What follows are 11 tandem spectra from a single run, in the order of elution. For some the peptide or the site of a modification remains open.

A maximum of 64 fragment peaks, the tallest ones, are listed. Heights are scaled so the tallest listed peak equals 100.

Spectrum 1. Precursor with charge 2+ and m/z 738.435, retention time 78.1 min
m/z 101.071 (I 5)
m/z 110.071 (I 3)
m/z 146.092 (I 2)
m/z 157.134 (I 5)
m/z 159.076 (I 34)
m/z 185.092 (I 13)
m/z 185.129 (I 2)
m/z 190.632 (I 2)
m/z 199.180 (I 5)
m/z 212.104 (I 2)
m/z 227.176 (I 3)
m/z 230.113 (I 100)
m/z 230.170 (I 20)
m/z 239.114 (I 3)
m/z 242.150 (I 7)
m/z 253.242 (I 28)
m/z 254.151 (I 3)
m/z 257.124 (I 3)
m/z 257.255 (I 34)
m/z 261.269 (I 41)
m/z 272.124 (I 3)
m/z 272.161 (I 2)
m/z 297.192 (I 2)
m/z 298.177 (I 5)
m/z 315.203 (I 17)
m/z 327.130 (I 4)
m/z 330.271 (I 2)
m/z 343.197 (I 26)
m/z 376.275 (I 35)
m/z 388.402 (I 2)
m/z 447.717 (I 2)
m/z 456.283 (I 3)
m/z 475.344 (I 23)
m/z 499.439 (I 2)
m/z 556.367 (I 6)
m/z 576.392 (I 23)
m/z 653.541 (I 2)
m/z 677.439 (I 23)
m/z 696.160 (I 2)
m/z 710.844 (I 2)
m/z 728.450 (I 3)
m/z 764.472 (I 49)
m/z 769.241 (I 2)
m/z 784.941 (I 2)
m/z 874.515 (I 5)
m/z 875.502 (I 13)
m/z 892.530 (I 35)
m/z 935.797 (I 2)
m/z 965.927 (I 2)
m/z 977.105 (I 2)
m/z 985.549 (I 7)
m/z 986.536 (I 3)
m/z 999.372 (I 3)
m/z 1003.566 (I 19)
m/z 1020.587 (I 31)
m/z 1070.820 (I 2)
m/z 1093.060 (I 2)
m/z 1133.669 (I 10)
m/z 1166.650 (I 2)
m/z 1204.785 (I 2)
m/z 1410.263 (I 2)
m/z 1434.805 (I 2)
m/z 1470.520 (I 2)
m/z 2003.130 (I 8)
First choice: SAALIQQSTTVK(tmt) - 99%
Theoretical neutral mass: 1474.8558 Da
Backbone bonds with an ion: 10 of 11
Organism: Mytilus galloprovincialis
Observed mass: 1474.855 Da
Fragment matches:
imm Q: 101.071
int(AL-28): 157.134
b2: 159.076
int(AL): 185.129
int(LI-28): 199.180
b3-18: 212.104
int(LI): 227.176
b3: 230.113
intact tag: 230.170
int(IQ): 242.150
int(QQ): 257.124
a4: 315.203
b4: 343.197
y1: 376.275
b5: 456.283
y2: 475.344
y3: 576.392
y4: 677.439
y5: 764.472
y6-18: 874.515
y6-17: 875.502
y6: 892.530
y7-17: 1003.566
y7: 1020.587
y8: 1133.669

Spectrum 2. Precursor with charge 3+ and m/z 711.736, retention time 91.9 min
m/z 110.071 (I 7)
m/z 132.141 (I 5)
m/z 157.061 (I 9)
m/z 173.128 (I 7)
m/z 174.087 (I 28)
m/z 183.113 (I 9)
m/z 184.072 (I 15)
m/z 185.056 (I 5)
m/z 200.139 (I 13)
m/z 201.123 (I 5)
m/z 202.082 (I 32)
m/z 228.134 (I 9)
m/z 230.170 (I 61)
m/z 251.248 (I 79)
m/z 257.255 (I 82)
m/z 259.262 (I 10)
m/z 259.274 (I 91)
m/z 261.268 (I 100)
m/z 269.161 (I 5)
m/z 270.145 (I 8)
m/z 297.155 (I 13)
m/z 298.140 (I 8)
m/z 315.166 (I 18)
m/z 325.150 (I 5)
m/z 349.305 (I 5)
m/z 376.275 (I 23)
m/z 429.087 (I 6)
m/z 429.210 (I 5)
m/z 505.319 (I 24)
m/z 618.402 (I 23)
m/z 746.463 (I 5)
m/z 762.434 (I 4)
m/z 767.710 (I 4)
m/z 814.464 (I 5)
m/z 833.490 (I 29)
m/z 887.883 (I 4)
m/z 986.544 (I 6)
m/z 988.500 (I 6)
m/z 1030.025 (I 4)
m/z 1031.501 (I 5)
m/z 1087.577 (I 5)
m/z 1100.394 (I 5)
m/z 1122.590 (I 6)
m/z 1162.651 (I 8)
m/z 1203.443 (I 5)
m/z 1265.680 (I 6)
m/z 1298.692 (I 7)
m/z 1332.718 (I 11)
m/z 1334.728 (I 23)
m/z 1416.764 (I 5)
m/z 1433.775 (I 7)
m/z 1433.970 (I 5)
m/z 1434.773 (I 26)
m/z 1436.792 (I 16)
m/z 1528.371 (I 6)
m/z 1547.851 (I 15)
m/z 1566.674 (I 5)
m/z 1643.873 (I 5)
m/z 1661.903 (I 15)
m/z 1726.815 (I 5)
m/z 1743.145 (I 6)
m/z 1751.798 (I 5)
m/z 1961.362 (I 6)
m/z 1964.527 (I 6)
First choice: NSLNLTGNEK(tmt)SQLEK(tmt) - 99%
Theoretical neutral mass: 2132.1843 Da
Backbone bonds with an ion: 8 of 14
Organism: Mytilus galloprovincialis
Observed mass: 2132.186 Da
Fragment matches:
a2: 174.087
b2-18: 184.072
b2-17: 185.056
b2: 202.082
intact tag: 230.170
b3-18: 297.155
b3-17: 298.140
b3: 315.166
y1: 376.275
b4: 429.210
y2: 505.319
y3: 618.402
y4: 746.463
y5: 833.490

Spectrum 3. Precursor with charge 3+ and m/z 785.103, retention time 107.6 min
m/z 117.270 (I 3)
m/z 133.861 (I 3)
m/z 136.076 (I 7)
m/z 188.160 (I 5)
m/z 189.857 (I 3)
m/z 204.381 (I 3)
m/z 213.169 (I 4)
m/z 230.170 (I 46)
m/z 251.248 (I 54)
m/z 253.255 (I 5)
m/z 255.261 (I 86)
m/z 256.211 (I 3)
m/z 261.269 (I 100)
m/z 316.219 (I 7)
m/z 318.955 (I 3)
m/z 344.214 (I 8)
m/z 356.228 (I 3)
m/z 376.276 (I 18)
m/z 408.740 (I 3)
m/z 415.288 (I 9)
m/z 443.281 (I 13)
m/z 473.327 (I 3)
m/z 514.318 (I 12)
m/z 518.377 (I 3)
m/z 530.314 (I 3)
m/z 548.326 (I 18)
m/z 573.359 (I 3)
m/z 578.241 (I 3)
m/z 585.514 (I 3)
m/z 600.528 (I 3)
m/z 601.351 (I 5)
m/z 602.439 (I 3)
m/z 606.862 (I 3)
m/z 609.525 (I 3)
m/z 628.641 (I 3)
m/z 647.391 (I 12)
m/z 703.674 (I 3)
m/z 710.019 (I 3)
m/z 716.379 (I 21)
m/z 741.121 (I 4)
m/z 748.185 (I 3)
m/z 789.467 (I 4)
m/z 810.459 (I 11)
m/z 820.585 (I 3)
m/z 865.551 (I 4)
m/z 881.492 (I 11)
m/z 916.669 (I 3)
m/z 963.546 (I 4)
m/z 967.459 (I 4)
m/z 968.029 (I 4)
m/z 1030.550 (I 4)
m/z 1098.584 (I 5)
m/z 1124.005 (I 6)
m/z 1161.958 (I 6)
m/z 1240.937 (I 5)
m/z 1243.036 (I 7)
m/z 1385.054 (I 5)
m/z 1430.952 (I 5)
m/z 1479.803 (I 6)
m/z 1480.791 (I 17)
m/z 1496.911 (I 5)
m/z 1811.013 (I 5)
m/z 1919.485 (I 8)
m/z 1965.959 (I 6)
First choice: (tmt)-NVASN(deam)GK(tmt)DNLAYVGDK(tmt) - 90%
Theoretical neutral mass: 2352.2894 Da
Backbone bonds with an ion: 10 of 15
Organism: Mytilus galloprovincialis
Observed mass: 2352.287 Da
Fragment matches:
imm Y: 136.076
intact tag: 230.170
a1: 316.219
b1: 344.214
y1: 376.276
a2: 415.288
b2: 443.281
b3: 514.318
y3-18: 530.314
y3: 548.326
a4: 573.359
b4: 601.351
y4: 647.391
b5: 716.379
y5: 810.459
y6: 881.492

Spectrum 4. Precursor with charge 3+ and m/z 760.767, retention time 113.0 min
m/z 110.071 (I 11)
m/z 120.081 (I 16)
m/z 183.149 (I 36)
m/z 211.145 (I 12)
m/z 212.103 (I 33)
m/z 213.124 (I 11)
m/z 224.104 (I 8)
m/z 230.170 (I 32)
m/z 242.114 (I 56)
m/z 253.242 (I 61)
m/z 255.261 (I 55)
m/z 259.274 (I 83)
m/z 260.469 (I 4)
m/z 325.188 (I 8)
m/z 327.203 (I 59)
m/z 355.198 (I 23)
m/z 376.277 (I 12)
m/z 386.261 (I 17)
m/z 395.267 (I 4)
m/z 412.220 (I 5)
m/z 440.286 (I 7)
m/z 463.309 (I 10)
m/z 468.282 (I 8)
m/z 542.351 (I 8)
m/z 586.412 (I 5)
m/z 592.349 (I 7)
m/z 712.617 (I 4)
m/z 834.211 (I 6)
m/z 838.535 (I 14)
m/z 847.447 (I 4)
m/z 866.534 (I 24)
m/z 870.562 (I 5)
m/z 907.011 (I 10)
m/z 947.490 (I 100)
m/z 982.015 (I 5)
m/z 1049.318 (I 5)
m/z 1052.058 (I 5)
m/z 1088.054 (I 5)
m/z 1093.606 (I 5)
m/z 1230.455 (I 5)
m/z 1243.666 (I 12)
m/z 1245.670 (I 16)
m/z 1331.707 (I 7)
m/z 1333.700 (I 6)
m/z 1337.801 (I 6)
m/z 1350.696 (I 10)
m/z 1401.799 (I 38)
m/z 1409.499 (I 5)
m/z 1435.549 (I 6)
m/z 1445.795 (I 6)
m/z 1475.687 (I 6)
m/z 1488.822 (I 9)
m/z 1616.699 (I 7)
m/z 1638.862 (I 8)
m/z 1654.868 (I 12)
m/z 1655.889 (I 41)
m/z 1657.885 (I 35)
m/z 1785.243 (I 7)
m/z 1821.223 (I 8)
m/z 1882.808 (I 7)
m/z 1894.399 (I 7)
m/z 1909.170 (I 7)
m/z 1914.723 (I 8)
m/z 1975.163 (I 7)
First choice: SGPLIPNISPK(tmt)PEEESK(tmt) - 99%
Theoretical neutral mass: 2279.2779 Da
Backbone bonds with an ion: 9 of 16
Organism: Mytilus galloprovincialis
Observed mass: 2279.279 Da
Fragment matches:
b3-18: 224.104
intact tag: 230.170
b3: 242.114
int(IPN): 325.188
a4: 327.203
b4: 355.198
y1: 376.277
int(PNIS): 412.220
a5: 440.286
y2: 463.309
b5: 468.282
int(SPK(tmt)): 542.351
y3: 592.349
int(PNISPK(tmt)): 866.534
y12^2+: 907.011
y6: 947.490
y8: 1401.799
y9: 1488.822

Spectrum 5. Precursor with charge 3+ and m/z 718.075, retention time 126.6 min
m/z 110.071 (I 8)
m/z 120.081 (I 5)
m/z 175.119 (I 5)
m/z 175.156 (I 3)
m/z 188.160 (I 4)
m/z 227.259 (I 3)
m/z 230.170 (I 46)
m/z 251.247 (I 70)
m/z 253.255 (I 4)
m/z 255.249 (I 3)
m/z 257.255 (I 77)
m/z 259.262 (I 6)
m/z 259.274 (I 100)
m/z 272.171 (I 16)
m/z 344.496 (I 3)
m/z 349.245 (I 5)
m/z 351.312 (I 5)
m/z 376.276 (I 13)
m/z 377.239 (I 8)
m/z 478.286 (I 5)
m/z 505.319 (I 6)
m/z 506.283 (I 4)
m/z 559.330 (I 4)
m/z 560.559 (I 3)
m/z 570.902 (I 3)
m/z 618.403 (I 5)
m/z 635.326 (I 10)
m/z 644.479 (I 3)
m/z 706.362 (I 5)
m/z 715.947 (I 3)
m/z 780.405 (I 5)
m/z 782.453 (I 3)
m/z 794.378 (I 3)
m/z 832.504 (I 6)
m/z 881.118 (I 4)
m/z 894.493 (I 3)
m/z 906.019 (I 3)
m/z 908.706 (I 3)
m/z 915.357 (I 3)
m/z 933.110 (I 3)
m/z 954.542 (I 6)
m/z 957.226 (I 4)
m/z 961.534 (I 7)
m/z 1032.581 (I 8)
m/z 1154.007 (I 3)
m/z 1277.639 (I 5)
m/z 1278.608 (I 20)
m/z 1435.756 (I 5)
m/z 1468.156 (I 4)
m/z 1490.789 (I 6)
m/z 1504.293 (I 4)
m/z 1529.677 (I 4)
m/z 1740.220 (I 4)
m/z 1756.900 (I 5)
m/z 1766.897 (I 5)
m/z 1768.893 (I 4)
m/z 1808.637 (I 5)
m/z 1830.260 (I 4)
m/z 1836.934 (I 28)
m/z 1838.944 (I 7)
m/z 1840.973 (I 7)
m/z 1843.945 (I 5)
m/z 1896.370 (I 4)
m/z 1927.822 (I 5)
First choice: no peptide assigned
Observed mass: 2151.203 Da

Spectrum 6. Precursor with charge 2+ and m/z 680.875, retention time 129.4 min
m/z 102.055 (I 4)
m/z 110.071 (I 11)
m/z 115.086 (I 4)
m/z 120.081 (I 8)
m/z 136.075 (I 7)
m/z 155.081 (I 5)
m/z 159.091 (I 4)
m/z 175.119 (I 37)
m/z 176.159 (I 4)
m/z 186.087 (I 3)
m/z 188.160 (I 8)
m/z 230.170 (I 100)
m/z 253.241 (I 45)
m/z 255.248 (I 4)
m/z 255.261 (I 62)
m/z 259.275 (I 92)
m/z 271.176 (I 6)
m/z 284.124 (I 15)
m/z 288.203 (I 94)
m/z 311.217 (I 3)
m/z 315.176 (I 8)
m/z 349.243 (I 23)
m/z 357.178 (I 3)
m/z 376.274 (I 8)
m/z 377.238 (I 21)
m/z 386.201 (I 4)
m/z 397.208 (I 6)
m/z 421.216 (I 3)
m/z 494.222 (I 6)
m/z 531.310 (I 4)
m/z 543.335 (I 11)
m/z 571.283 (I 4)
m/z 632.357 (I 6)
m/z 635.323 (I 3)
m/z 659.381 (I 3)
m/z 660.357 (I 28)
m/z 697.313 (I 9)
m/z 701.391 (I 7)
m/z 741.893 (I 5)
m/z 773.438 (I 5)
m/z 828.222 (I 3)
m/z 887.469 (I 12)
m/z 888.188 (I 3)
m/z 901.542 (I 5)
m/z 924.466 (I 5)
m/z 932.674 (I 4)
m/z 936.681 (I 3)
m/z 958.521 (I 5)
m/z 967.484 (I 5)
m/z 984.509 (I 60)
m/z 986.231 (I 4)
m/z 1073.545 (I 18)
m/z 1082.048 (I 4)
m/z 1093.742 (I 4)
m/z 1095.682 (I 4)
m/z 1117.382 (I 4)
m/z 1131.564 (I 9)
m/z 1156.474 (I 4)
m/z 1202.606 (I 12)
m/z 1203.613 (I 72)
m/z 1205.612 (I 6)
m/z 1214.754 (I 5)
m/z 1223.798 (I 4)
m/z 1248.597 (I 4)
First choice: (tmt)-FPGQ(deam)LNADLR - 99%
Theoretical neutral mass: 1359.7350 Da
Backbone bonds with an ion: 7 of 9
Observed mass: 1359.735 Da
Fragment matches:
imm F: 120.081
y1: 175.119
intact tag: 230.170
y2-17: 271.176
int(PGQ(deam)): 284.124
y2: 288.203
a1: 349.243
int(Q(deam)LN): 357.178
b1: 377.238
y3-17: 386.201
int(PGQ(deam)L): 397.208
b3: 531.310
y5-17: 571.283
a4: 632.357
b4: 660.357
y6: 701.391
b5: 773.438
b7: 958.521
y9-17: 967.484
y9: 984.509
b8: 1073.545

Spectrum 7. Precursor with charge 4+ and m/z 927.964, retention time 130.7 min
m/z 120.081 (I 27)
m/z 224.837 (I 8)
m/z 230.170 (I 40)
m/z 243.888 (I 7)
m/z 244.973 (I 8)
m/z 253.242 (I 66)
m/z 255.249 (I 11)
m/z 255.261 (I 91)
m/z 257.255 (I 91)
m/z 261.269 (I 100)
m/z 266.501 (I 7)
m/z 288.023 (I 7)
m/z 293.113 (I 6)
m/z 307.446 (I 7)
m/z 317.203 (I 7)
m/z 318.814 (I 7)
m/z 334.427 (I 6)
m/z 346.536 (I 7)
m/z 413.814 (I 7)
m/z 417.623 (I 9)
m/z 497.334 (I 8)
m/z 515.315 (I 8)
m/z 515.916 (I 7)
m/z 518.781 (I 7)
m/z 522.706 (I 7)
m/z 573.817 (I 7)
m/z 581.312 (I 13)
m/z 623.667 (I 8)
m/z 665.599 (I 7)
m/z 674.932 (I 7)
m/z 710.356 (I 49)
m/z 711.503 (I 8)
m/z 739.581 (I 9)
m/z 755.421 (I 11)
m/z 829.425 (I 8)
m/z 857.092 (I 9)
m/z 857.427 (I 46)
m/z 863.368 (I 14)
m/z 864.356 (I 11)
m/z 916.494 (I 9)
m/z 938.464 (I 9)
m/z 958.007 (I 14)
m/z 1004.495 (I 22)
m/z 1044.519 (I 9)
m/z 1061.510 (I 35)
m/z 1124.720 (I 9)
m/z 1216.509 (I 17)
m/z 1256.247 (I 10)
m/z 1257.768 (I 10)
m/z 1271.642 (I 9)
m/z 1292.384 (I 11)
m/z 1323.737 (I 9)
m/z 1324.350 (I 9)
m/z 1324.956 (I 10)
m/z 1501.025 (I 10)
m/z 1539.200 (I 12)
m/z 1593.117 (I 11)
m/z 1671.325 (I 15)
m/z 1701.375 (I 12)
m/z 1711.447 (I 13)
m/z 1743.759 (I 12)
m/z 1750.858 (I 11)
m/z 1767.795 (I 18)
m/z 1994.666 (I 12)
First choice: (tmt)-STYEFFGPNTDYDDK(tmt)DNK(tmt)EYQ(deam)SK(tmt) - 40%; else (tmt)-STYEFFGPN(deam)TDYDDK(tmt)DNK(tmt)EYQSK(tmt) - 10%; else (tmt)-STYEFFGPNTDYDDK(tmt)DN(deam)K(tmt)EYQSK(tmt) - 5%
Observed mass: 3707.827 Da
Fragment matches for the leading candidate:
imm F: 120.081
intact tag: 230.170
b1: 317.203
b3: 581.312
b4: 710.356
y4: 755.421
b5: 857.427
b6: 1004.495
b7: 1061.510

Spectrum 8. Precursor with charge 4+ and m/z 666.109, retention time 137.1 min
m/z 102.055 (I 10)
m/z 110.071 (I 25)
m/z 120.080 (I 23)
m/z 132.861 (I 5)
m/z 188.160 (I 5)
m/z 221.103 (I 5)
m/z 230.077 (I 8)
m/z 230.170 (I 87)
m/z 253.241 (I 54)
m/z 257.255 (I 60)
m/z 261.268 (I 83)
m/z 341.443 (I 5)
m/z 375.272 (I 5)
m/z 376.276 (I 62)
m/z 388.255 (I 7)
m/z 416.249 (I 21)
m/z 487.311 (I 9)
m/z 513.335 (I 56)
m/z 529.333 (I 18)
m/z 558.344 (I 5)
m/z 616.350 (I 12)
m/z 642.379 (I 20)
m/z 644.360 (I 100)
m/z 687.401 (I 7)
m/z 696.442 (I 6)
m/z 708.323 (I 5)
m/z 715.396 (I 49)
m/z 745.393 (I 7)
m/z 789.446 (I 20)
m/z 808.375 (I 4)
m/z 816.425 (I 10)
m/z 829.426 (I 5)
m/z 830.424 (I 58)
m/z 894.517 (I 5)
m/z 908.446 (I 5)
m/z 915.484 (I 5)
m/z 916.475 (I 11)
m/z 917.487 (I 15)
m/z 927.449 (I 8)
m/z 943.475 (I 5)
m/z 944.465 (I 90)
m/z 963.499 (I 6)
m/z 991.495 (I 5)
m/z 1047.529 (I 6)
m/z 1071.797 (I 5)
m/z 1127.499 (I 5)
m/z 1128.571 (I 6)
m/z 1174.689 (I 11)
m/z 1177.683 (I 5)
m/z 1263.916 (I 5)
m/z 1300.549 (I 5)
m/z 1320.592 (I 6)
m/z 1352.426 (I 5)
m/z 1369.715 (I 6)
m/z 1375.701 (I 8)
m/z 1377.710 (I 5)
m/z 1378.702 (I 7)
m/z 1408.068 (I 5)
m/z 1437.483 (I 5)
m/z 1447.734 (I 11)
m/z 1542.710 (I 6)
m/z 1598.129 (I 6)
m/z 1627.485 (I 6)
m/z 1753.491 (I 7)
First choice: (tmt)-WLDAN(deam)NLAEK(tmt)EEFEHK(tmt) - 85%; else (tmt)-WLDANN(deam)LAEK(tmt)EEFEHK(tmt) - 10%
Theoretical neutral mass: 2660.4055 Da
Backbone bonds with an ion: 11 of 15
Observed mass: 2660.407 Da
Fragment matches for the leading candidate:
imm E: 102.055
imm H: 110.071
imm F: 120.080
int(N(deam)N): 230.077
intact tag: 230.170
y1: 376.276
a1: 388.255
b1: 416.249
int(EK(tmt)): 487.311
y2: 513.335
b2: 529.333
int(AEK(tmt)): 558.344
int(EK(tmt)E): 616.350
y3: 642.379
b3: 644.360
a4: 687.401
b4: 715.396
int(EK(tmt)EE): 745.393
y4: 789.446
b5: 830.424
a6: 916.475
b6: 944.465
y6: 1047.529

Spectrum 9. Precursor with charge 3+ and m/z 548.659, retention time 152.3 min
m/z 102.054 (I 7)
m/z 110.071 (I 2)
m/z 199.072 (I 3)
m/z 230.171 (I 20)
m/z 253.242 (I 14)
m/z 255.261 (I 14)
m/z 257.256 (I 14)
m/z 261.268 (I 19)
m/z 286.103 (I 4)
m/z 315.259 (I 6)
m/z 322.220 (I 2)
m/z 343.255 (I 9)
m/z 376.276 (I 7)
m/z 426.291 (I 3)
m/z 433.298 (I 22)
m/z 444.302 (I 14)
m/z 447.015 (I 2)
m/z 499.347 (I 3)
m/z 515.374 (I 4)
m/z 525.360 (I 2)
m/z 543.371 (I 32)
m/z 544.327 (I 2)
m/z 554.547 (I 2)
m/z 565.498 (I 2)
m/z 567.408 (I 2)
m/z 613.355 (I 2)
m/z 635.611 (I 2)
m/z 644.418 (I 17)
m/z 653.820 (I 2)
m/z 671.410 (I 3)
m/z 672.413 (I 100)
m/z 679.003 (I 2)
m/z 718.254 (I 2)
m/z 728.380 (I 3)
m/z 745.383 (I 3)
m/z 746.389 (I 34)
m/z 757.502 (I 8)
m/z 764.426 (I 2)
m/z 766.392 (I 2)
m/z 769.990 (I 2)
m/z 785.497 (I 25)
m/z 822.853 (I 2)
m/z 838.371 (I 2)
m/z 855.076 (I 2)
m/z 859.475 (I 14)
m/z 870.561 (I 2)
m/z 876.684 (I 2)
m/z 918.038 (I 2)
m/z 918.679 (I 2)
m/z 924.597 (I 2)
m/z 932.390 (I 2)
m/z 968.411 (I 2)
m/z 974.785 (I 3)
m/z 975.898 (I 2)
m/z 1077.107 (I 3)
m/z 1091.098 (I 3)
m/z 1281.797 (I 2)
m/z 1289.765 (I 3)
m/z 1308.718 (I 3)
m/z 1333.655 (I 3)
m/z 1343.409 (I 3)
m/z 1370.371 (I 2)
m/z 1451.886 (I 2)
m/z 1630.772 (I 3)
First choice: (tmt)-ITVELLDS(-h2o)EGK(tmt) - 80%; else (tmt)-ITVELLDSE(-h2o)GK(tmt) - 5%
Observed mass: 1642.955 Da
Fragment matches for the leading candidate:
imm E: 102.054
int(S(-h2o)E): 199.072
intact tag: 230.171
a1: 315.259
b1: 343.255
y1: 376.276
b2-18: 426.291
y2: 433.298
b2: 444.302
a3: 515.374
b3-18: 525.360
b3: 543.371
y3-18: 544.327
y4-18: 613.355
a4: 644.418
b4: 672.413
y5-18: 728.380
y5: 746.389
a5: 757.502
b5: 785.497
y6: 859.475

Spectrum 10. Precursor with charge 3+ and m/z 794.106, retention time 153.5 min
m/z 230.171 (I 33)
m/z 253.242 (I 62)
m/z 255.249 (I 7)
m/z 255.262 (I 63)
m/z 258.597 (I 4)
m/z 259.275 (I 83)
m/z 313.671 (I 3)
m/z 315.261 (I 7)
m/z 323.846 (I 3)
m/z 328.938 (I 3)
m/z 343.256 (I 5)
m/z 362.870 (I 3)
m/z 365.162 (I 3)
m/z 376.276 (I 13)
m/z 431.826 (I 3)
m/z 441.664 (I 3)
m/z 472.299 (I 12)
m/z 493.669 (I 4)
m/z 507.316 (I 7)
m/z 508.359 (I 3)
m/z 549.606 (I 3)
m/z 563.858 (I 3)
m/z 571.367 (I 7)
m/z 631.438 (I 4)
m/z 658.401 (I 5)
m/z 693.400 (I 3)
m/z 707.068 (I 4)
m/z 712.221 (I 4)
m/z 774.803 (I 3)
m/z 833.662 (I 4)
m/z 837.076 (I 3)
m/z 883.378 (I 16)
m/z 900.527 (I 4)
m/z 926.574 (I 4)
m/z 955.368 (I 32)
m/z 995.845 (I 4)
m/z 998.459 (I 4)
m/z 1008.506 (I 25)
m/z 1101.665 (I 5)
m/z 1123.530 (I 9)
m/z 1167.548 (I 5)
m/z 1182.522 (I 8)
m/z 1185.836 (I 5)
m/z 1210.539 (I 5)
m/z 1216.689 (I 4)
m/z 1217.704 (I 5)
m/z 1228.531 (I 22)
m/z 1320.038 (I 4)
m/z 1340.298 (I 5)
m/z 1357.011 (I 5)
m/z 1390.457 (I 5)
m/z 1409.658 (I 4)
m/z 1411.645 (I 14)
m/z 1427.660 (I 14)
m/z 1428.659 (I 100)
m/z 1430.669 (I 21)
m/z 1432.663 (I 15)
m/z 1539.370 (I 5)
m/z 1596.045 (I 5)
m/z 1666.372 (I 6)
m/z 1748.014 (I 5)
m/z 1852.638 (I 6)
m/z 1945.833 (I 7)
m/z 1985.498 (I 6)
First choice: (tmt)-IEVSLEK(tmt)N(deam)GEEWMK(tmt) - 90%
Theoretical neutral mass: 2379.2964 Da
Backbone bonds with an ion: 10 of 13
Organism: Mytilus galloprovincialis
Observed mass: 2379.296 Da
Fragment matches:
intact tag: 230.171
a1: 315.261
b1: 343.256
y1: 376.276
b2: 472.299
y2: 507.316
b3: 571.367
b4: 658.401
y3: 693.400
b6: 900.527
y6: 1008.506
y7: 1123.530

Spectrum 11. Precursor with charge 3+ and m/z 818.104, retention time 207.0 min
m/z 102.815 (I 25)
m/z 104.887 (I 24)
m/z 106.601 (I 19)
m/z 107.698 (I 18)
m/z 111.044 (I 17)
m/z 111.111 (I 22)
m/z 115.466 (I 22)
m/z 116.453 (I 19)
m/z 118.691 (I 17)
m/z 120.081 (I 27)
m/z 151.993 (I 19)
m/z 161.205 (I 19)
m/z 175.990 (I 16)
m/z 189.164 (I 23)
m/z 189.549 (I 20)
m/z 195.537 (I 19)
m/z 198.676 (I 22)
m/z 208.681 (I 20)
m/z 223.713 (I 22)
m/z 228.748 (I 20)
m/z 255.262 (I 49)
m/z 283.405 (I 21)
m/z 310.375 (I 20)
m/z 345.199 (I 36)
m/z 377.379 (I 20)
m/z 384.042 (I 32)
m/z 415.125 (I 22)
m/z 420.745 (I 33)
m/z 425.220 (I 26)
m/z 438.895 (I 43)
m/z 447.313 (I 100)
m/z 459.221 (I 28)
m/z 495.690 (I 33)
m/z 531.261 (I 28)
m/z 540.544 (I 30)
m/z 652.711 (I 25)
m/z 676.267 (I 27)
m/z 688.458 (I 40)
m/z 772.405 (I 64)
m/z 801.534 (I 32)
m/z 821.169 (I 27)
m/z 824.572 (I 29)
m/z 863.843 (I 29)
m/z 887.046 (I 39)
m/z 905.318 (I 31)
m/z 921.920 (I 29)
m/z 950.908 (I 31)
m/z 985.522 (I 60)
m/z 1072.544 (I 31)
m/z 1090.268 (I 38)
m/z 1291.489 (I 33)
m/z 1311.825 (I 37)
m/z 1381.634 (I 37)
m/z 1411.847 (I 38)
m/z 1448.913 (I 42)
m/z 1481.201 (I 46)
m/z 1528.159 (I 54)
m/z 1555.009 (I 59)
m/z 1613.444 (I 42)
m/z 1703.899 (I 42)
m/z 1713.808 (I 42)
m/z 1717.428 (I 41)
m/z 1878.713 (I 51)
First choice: (tmt)-N(deam)GELQAAASSFEESLQIAK(tmt) - 85%
Theoretical neutral mass: 2451.2899 Da
Backbone bonds with an ion: 8 of 18
Organism: Mytilus galloprovincialis
Observed mass: 2451.290 Da
Fragment matches:
imm F: 120.081
b1: 345.199
y2: 447.313
b3: 531.261
y4: 688.458
b5: 772.405
y5: 801.534
b8: 985.522
b9: 1072.544

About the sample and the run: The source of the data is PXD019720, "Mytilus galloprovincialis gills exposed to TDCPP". Sample: Mytilus galloprovincialis. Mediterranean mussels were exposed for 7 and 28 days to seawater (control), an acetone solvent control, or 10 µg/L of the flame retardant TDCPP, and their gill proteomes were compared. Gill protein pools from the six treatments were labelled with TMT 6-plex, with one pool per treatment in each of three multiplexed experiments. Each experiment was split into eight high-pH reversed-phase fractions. Protease: trypsin. Data were collected on LTQ Orbitrap Elite.